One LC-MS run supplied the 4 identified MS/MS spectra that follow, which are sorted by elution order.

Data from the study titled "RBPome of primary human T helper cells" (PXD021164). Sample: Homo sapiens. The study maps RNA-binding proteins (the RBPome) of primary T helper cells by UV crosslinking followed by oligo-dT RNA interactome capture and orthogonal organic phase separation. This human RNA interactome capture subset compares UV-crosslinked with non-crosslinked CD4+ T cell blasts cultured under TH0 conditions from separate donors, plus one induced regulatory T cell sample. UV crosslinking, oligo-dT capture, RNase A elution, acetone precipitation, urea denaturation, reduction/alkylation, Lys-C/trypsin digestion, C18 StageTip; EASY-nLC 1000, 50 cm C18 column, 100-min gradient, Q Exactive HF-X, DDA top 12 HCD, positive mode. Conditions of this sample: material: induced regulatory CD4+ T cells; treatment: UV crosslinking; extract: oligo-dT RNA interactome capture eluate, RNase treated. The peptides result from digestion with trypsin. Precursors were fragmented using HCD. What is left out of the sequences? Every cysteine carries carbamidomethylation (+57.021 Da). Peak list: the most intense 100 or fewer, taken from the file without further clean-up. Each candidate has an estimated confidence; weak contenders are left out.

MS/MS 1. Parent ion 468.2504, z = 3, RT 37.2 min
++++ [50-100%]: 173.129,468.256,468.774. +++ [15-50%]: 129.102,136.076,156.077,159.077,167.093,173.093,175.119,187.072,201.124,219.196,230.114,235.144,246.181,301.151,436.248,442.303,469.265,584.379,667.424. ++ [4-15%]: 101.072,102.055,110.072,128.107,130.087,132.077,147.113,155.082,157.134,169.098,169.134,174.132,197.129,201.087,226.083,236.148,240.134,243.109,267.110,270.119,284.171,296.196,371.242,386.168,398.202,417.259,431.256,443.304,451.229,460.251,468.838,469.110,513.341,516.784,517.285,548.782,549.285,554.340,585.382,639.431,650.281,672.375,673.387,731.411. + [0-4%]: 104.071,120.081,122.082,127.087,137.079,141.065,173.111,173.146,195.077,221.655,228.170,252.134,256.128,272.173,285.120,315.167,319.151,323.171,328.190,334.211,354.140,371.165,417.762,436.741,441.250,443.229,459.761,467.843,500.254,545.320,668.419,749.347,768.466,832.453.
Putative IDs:
- TVNQQTM(+15.99)AAPVVK: 0.99
Modifications: oxidation on M7 | Chemical formula: C59H103N17O20S | Matched intensity: 28% | Source protein: Protein PRRC2C (PRRC2C, Q9Y520) | Observed mass: 1401.729 Da
Fragment ions: Q immonium at 101.072, y1-H2O at 129.102, y1-NH3 at 130.087, y1 at 147.113, y3^2+ at 173.129, b2 at 201.124, y4^2+ at 221.655, y2-H2O at 228.170, internal AAP at 240.134, y2 at 246.181, internal PVV at 296.196, b3 at 315.167, internal NQQ at 371.165, y4 at 442.303, b4 at 443.229, y4 iso1 at 443.304, y5 at 513.341, y6 at 584.379, y6 iso1 at 585.382, y7 at 731.411, y8-CH4SO at 768.466, y8 at 832.453

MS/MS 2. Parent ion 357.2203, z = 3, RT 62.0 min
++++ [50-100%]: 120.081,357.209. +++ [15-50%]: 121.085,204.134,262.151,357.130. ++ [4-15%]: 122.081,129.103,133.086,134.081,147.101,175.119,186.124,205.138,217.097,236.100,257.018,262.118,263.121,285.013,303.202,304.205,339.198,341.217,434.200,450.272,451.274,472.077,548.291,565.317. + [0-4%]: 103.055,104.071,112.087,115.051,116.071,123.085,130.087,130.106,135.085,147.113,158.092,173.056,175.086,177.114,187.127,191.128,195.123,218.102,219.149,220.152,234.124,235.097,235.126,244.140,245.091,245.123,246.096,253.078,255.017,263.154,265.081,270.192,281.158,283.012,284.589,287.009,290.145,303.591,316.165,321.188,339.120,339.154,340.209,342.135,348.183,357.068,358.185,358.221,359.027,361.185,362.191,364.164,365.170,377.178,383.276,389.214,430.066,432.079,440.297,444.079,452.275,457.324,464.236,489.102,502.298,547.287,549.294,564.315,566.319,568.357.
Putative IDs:
- RLLGQIVDR: 0.90
Modifications: none | Chemical formula: C46H84N16O13 | Matched intensity: 4% | Source protein: Far upstream element-binding protein 3 (FUBP3, Q96I24) | Observed mass: 1068.639 Da
Fragment ions: R-NH3 immonium at 112.087, y1-NH3 at 158.092, y1 at 175.119, b2 at 270.192, y2 at 290.145, b3 at 383.276, y3 at 389.214, b4 at 440.297, y4 at 502.298, b5 at 568.357

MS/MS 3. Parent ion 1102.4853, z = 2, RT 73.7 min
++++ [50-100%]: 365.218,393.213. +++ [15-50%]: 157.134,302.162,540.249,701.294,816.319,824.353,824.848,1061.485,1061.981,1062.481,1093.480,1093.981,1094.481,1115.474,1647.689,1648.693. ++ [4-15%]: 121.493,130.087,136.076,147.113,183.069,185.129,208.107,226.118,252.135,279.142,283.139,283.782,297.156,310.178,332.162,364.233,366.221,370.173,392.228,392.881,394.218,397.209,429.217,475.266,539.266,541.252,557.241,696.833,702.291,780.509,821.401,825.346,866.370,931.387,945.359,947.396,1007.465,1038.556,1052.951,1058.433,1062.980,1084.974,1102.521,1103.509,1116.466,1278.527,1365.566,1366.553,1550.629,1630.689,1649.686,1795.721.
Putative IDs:
- QPAIM(+15.99)PGQSYGLEDGSCSYK: 0.99
Modifications: oxidation on M5 | Chemical formula: C93H142N24O34S2 | Matched intensity: 65% | Source protein: Heterogeneous nuclear ribonucleoprotein L (HNRNPL, P14866) | Observed mass: 2202.956 Da
Fragment ions: y1-NH3 at 130.087, Y immonium at 136.076, y1 at 147.113, internal AI-CO at 157.134, internal AI at 185.129, b2-H2O at 208.107, b2 at 226.118, b3-H2O at 279.142, internal PGQ at 283.139, b3 at 297.156, y2 at 310.178, internal AIM(+15.99) at 332.162, internal PGQS at 370.173, b4-H2O at 392.228, b4-NH3 at 393.213, b4-NH3 iso1 at 394.218, y3 at 397.209, internal PAIM(+15.99) at 429.217, b5-H2O at 539.266, b5-NH3 at 540.249, b5-NH3 iso1 at 541.252, y4 at 557.241, y6 at 701.294, y6 iso1 at 702.291, y7 at 816.319, b8-H2O at 821.401, y15^2+ at 824.353, y15^2+ iso1 at 824.848, y15^2+ iso2 at 825.346, y8 at 945.359, y9 at 1058.433, parent-H2O^2+ at 1093.480, parent-H2O^2+ iso1 at 1093.981, parent-H2O^2+ iso2 at 1094.481, y10 at 1115.474, y11 at 1278.527, y12 at 1365.566, y14 at 1550.629, b16-NH3 at 1630.689, y15 at 1647.689, y15 iso1 at 1648.693, y15 iso2 at 1649.686

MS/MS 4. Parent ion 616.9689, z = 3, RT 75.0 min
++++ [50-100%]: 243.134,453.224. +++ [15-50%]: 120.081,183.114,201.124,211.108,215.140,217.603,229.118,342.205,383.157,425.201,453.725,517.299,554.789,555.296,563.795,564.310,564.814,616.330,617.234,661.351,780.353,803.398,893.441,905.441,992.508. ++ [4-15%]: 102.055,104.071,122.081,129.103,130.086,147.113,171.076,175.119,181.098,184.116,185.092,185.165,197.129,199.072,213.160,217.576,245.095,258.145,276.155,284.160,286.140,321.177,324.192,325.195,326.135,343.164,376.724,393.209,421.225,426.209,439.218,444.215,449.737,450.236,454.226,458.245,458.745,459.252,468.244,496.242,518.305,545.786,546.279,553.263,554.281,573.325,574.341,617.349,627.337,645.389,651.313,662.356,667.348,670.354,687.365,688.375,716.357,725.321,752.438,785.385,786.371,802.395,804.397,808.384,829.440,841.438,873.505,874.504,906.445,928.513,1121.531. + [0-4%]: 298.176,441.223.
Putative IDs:
- EVDGLLTSEPM(+15.99)GSPVSSK: 0.99
Modifications: oxidation on M11 | Chemical formula: C77H129N19O31S | Matched intensity: 34% | Source protein: Ataxin-2-like protein (ATXN2L, Q8WWM7) | Observed mass: 1847.885 Da
Fragment ions: a1 at 102.055, y1-H2O at 129.103, y1-NH3 at 130.086, y1 at 147.113, a2 at 201.124, b2-H2O at 211.108, b2 at 229.118, internal SPV at 284.160, internal DGL at 286.140, y3 at 321.177, b3-H2O at 326.135, b4-H2O at 383.157, y9-CH4SO^2+ at 421.225, y9-H2O^2+ at 444.215, y9^2+ at 453.224, y9^2+ iso1 at 453.725, y9^2+ iso2 at 454.226, b5-H2O at 496.242, y5 at 517.299, y5 iso1 at 518.305, b6 at 627.337, y7 at 661.351, y7 iso1 at 662.356, y14-NH3^2+ at 716.357, y8 at 808.384, y9-CH4SO at 841.438, y9 at 905.441, y9 iso1 at 906.445
Probably co-isolated: IEVIEIM(+15.99)TDR (2+), giving y1 at 175.119, b2 at 243.134, b3 at 342.205, y5 at 651.313, y6 at 780.353, y7 at 893.441, y8 at 992.508